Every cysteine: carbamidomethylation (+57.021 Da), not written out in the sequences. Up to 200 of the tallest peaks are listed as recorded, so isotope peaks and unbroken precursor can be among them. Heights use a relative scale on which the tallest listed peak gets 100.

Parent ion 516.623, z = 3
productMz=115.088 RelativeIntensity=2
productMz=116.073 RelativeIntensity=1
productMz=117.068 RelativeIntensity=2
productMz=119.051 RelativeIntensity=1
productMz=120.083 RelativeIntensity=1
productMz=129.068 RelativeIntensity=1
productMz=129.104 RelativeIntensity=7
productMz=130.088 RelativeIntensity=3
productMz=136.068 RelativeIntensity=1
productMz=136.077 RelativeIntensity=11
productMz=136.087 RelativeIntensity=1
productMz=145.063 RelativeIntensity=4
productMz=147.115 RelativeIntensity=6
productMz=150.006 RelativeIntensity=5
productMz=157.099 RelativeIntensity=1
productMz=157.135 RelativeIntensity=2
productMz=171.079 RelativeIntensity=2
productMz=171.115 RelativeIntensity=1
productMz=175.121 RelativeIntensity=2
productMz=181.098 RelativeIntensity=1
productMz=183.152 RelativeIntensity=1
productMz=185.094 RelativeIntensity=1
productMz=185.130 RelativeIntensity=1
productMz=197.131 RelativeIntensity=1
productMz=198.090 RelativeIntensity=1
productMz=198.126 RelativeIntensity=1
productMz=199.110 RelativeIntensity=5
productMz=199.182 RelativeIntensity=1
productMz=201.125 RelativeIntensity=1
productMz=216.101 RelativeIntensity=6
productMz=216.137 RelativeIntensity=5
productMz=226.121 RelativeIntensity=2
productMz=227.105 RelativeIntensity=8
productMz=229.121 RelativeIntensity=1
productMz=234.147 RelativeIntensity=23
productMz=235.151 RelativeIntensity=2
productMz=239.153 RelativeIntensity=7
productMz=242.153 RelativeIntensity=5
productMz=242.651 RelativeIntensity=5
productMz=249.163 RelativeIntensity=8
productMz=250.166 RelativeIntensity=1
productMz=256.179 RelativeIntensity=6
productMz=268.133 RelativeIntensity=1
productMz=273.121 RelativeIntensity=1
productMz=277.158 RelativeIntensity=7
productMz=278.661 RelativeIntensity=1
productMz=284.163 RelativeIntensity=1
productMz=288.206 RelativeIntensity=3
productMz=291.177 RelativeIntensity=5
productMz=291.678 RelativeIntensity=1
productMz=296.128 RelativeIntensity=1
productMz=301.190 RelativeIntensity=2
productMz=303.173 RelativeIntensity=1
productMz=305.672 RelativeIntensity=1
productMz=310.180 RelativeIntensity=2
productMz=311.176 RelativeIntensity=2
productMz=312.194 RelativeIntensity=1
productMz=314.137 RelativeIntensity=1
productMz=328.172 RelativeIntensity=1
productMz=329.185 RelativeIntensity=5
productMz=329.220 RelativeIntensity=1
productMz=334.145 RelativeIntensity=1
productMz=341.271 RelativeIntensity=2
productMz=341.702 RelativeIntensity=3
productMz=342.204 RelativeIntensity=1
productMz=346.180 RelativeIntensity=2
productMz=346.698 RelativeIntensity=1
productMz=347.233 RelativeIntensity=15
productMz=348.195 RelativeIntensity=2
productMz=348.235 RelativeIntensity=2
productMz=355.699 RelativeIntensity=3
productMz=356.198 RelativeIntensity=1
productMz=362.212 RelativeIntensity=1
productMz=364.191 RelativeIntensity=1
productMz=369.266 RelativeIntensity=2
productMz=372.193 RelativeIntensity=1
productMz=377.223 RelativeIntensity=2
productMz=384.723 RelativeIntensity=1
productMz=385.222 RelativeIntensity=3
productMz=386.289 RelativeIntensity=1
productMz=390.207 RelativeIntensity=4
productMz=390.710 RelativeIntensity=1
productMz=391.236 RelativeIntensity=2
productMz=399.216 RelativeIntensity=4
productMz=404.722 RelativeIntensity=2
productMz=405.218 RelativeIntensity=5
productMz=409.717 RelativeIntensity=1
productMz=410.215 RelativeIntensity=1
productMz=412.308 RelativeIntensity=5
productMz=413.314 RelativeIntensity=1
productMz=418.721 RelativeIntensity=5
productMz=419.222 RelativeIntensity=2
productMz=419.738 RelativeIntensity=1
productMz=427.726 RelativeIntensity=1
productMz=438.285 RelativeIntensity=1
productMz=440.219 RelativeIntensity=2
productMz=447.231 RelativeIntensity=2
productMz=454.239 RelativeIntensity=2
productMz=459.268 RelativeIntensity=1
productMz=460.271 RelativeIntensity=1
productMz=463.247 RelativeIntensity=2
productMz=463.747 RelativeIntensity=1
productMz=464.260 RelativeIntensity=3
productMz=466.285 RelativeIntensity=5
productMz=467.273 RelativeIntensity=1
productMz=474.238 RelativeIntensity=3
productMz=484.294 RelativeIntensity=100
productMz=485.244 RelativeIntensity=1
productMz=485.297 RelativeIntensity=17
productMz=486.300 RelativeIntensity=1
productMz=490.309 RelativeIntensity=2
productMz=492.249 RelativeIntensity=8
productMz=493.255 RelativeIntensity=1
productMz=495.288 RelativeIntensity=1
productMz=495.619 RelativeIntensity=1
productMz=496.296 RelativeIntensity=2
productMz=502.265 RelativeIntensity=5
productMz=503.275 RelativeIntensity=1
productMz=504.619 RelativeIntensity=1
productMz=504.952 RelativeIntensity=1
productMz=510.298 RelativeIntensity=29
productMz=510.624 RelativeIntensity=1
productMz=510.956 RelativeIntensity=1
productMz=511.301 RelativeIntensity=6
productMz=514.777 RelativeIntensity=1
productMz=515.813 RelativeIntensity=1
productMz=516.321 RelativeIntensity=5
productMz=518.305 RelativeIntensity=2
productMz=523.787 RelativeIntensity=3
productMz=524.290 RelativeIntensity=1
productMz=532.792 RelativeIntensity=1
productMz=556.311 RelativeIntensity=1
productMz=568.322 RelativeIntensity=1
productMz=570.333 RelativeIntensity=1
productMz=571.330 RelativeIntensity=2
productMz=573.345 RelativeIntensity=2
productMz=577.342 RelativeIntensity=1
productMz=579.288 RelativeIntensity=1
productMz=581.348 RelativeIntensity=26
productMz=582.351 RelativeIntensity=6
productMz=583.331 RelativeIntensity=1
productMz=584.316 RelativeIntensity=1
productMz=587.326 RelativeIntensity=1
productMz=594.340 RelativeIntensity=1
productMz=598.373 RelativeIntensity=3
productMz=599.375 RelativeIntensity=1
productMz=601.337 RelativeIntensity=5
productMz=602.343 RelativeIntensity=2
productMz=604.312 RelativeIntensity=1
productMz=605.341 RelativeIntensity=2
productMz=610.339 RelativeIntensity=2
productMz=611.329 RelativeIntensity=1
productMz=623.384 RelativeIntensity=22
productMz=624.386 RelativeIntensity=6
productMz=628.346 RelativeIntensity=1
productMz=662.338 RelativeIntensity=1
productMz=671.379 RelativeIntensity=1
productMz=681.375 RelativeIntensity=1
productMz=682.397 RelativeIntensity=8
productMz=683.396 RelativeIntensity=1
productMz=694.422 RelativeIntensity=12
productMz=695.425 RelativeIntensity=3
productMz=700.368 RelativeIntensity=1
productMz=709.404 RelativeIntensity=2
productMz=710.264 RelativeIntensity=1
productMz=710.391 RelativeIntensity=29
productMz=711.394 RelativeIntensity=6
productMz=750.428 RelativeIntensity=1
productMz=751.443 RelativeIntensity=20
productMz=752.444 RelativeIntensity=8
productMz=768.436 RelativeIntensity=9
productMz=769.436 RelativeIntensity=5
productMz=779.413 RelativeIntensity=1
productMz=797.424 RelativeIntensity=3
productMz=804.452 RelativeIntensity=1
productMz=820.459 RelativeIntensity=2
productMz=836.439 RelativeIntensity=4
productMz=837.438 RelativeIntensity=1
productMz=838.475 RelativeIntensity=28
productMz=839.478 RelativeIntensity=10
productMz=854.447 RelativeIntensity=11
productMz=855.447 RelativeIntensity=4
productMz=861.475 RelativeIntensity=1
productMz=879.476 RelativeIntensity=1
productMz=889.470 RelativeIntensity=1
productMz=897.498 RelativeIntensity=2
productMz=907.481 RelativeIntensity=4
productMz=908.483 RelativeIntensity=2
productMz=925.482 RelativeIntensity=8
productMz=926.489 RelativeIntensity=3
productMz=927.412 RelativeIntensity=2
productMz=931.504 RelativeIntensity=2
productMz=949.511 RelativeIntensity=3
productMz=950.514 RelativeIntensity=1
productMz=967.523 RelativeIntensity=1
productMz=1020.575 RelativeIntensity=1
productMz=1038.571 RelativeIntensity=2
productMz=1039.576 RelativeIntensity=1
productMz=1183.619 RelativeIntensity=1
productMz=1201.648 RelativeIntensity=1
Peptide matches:
1. VRLDPQ(+0.98)SGALYISK (very strong, 99%)
Formula: C69H114N18O22
Calculated monoisotopic mass: 1546.8355 Da
Organism: Homo sapiens
Measured neutral mass: 1546.847 Da
Order taken from the database: V1-R2
Peaks accounted for: 117.07 (SG-CO internal), 120.08 (b2-NH3²⁺), 129.07 (GA internal), 129.10 (y1-H2O), 130.09 (y1-NH3), 136.08 (immonium Y), 145.06 (SG internal), 147.12 (y1), 157.14 (AL-CO internal), 185.13 (AL internal), 198.09 (SGA-H2O internal), 199.11 (PQ(+0.98)-CO internal), 201.13 (IS internal), 216.10 (SGA internal), 216.14 (y2-H2O), 227.11 (PQ(+0.98) internal), 229.12 (LD internal), 234.15 (y2), 235.15 (y2 13C), 239.15 (b2-NH3), 242.15 (GAL internal), 242.65 (b4²⁺), 249.16 (LY-CO internal), 250.17 (LY-CO internal 13C), 256.18 (b2), 277.16 (LY internal), 291.18 (b5²⁺), 291.68 (b5²⁺ 13C), 296.13 (PQ(+0.98)S-H2O internal), 312.19 (y5²⁺), 314.14 (PQ(+0.98)S internal), 329.19 (SGAL internal), 329.22 (y3-H2O), 341.27 (a3), 346.18 (YIS-H2O internal), 346.70 (b6-H2O²⁺), 347.23 (y3), 348.20 (ALY internal), 348.24 (y3 13C), 355.70 (b6²⁺), 356.20 (b6²⁺ 13C), 364.19 (YIS internal), 369.27 (b3), 385.22 (RLD internal), 390.21 (b7-H2O²⁺), 390.71 (b7-H2O²⁺ 13C), 399.22 (b7²⁺), 405.22 (GALY internal), 418.72 (b8-H2O²⁺), 419.22 (b8-H2O²⁺ 13C), 419.74 (y8²⁺), 427.73 (b8²⁺), 454.24 (b9-H2O²⁺), 463.25 (b9²⁺), 463.75 (b9²⁺ 13C), 466.29 (b4-H2O), 484.29 (b4), 485.30 (b4 13C), 486.30 (b4 13C2), 510.30 (y4), 510.62 (parent-H2O³⁺), 510.96 (parent-H2O³⁺ 13C), 511.30 (y4 13C), 523.79 (y10-H2O²⁺), 524.29 (y10-H2O²⁺ 13C), 532.79 (y10²⁺), 581.35 (b5), 582.35 (b5 13C), 623.38 (y5), 624.39 (y5 13C), 682.40 (a6), 683.40 (a6 13C), 694.42 (y6), 695.43 (y6 13C), 710.39 (b6), 711.39 (b6 13C), 751.44 (y7), 752.44 (y7 13C), 779.41 (b7-H2O), 797.42 (b7), 820.46 (y8-H2O), 836.44 (b8-H2O), 837.44 (b8-H2O 13C), 838.48 (y8), 839.48 (y8 13C), 854.45 (b8), 855.45 (b8 13C), 907.48 (b9-H2O), 908.48 (b9-H2O 13C), 925.48 (b9), 926.49 (b9 13C), 949.51 (y9-H2O), 950.51 (y9-H2O 13C), 967.52 (y9), 1038.57 (b10), 1039.58 (b10 13C), 1183.62 (b11-H2O)

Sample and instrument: organism=Homo sapiens. The protein sample was treated with trypsin for digestion. Precursor fragmentation: HCD.